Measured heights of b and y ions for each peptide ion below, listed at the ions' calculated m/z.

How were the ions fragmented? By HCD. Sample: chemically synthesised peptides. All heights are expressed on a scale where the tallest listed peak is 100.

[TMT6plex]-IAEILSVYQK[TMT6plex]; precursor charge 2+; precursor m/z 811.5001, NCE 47
(543.334,100) [b3]; (343.254,70) [b1]; (414.291,53) [b2];
(376.276,36) [y1]; (656.418,27) [b4]; (504.334,13) [y2];
(667.398,12) [y3]; (769.502,12) [b5]; (856.534,8) [b6];
(853.498,3) [y5]; (427.253,2) [y5++]; (766.466,2) [y4];
(966.582,1) [y6]

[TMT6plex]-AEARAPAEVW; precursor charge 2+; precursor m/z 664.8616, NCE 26
(562.817,100) [b9++]; (513.282,87) [b8++]; (430.250,22) [b2];
(899.473,22) [y8]; (205.097,14) [y1]; (1025.558,14) [b8];
(1124.626,12) [b9]; (304.166,11) [y2]; (657.388,9) [b4];
(1028.516,8) [y9]; (601.298,7) [y5]; (728.425,7) [b5];
(301.207,5) [b1]; (364.716,5) [b5++]; (672.335,5) [y6];
(448.761,4) [b7++]; (501.287,2) [b3]; (828.436,1) [y7]

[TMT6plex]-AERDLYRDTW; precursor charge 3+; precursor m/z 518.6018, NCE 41
(351.193,100) [b4++]; (430.250,60) [b2]; (740.336,44) [y5];
(301.207,42) [b1]; (853.420,38) [y6]; (489.266,34) [b6++];
(205.097,29) [y1]; (968.447,23) [y7]; (407.735,22) [b5++];
(293.679,20) [b3++]; (577.273,19) [y4]; (562.778,10) [y8++];
(306.145,7) [y2]; (586.351,6) [b3]; (977.525,5) [b6];
(627.299,4) [y9++]

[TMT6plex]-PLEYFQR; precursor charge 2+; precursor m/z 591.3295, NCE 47
(569.350,100) [b3]; (175.119,85) [y1]; (440.307,40) [b2];
(613.309,22) [y4]; (732.413,19) [b4]; (303.178,13) [y2];
(450.246,9) [y3]; (742.352,5) [y5]; (327.223,4) [b1];
(855.436,3) [y6]; (879.481,2) [b5]

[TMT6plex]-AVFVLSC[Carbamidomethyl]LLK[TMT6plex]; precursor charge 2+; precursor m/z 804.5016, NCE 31
(646.413,100) [b4]; (849.507,94) [y5]; (400.276,92) [b2];
(962.591,90) [y6]; (1208.727,89) [y8]; (376.276,85) [y1];
(759.497,75) [b5]; (547.344,70) [b3]; (1061.659,55) [y7];
(301.207,51) [b1]; (489.360,45) [y2]; (1232.727,42) [b9];
(1119.643,35) [b8]; (1307.796,35) [y9]; (762.474,29) [y4];
(846.529,29) [b6]; (1006.559,22) [b7]; (602.444,18) [y3]

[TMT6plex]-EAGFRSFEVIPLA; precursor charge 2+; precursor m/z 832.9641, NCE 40
(577.296,100) [b8++]; (626.830,30) [b9++]; (1153.584,28) [b8];
(300.192,21) [y3]; (203.139,12) [y2]; (683.372,11) [b10++];
(1252.652,11) [b9]; (359.213,10) [b1]; (512.774,6) [b7++];
(634.340,6) [b4]; (487.271,5) [b3]; (430.250,4) [b2];
(731.898,4) [b11++]; (439.240,3) [b6++]; (1306.715,3) [y12];
(1365.736,3) [b10]; (790.441,2) [b5]; (1024.541,2) [b7];
(413.276,1) [y4]

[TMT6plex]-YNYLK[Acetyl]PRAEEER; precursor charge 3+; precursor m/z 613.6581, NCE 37
(175.119,100) [y1]; (304.162,74) [y2]; (670.340,53) [b3];
(768.406,46) [b10++]; (507.276,41) [b2]; (783.424,37) [b4];
(832.928,36) [b11++]; (703.885,22) [b9++]; (633.284,19) [y5];
(723.870,18) [y11++]; (393.234,16) [b1]; (433.204,16) [y3];
(953.529,14) [b5]; (603.845,9) [b7++]; (666.849,8) [y10++];
(443.723,7) [y7++]; (585.317,5) [y9++]; (528.775,4) [y8++];
(562.247,4) [y4]; (886.438,4) [y7]; (639.364,2) [b8++]